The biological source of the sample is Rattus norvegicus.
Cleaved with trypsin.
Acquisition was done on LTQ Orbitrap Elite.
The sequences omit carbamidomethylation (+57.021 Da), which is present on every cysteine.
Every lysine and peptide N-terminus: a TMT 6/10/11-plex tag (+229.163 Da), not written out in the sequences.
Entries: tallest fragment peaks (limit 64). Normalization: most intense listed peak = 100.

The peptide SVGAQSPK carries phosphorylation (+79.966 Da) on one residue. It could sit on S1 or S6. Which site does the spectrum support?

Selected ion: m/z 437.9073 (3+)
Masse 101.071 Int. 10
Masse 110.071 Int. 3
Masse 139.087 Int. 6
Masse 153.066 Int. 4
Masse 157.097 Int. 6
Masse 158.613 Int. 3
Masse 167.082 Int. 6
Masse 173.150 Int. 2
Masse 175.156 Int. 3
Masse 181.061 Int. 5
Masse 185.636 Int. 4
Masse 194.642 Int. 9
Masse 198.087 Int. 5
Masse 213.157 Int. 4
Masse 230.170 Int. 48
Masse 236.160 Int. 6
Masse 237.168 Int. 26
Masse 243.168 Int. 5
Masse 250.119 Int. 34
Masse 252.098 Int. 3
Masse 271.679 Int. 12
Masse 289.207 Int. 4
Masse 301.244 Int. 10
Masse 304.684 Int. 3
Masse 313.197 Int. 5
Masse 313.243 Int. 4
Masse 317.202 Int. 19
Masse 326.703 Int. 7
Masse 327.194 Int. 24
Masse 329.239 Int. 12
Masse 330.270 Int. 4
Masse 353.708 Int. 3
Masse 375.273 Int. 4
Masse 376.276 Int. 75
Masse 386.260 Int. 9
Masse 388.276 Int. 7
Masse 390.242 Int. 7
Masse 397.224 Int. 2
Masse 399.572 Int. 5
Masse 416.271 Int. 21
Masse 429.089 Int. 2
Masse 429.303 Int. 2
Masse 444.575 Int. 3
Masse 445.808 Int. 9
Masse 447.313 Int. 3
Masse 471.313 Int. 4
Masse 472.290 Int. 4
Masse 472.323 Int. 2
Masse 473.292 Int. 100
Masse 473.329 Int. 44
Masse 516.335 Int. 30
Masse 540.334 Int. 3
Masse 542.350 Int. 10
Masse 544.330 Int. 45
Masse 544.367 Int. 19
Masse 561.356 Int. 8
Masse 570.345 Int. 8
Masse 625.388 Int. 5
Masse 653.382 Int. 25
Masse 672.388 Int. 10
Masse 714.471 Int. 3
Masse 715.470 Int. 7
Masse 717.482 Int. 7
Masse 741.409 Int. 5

The position is S6, as in SVGAQS(ph)PK. b2 at 416.271, b3 at 473.292 and b4 at 544.330: consistent with S6, not with S1.

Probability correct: 0.99
Matched peaks:
b3: 473.292
y1: 376.276
whole tag: 230.170
b4: 544.330
y2: 473.329
a4: 516.335
y2(2+): 237.168
b2: 416.271
b1: 317.202
y3-H3PO4(2+): 271.679
imm(Q): 101.071
y3-H3PO4: 542.350
b5: 672.388
a2: 388.276
internal-VG: 157.097
b6-H3PO4: 741.409
a1: 289.207